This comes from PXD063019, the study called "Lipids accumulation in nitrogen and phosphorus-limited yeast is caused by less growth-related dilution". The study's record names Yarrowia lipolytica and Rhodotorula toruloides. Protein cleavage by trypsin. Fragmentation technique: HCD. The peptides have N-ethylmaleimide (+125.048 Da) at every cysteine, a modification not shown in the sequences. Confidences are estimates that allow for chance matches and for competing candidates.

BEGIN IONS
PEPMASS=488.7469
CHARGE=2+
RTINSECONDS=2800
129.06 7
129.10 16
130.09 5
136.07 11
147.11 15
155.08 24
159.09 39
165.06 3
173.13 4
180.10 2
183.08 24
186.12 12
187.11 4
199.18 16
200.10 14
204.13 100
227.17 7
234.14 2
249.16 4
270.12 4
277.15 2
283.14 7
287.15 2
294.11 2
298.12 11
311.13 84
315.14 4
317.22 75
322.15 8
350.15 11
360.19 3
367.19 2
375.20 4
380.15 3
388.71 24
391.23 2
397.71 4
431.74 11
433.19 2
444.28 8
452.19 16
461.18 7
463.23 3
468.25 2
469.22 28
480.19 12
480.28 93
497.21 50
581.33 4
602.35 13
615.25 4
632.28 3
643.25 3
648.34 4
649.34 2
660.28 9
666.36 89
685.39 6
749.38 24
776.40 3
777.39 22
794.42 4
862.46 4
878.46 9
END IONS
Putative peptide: (pyro)-EAQWYLGK
Estimated confidence: favoured, 75%
Could also be: none close
Measured neutral mass: 975.479 Da
Explained peaks: 147.11 y1, 204.13 y2, 317.22 y3, 480.28 y4, 666.36 y5, 794.42 y6, 397.71 y6++, 183.08 b2, 311.13 b3, 497.21 b4, 660.28 b5, 129.10 y1-H2O, 130.09 y1-NH3, 186.12 y2-H2O, 187.11 y2-NH3, 649.34 y5-NH3, 777.39 y6-NH3, 165.06 b2-H2O, 294.11 b3-NH3, 480.19 b4-NH3, 643.25 b5-NH3, 155.08 a2, 283.14 a3, 469.22 a4, 632.28 a5, 200.10 internal AQ, 249.16 internal YL-CO, 277.15 internal YL, 287.15 internal QW-CO, 315.14 internal QW, 322.15 internal WY-CO, 350.15 internal WY, 463.23 internal WYL, 136.07 imm. Y, 159.09 imm. W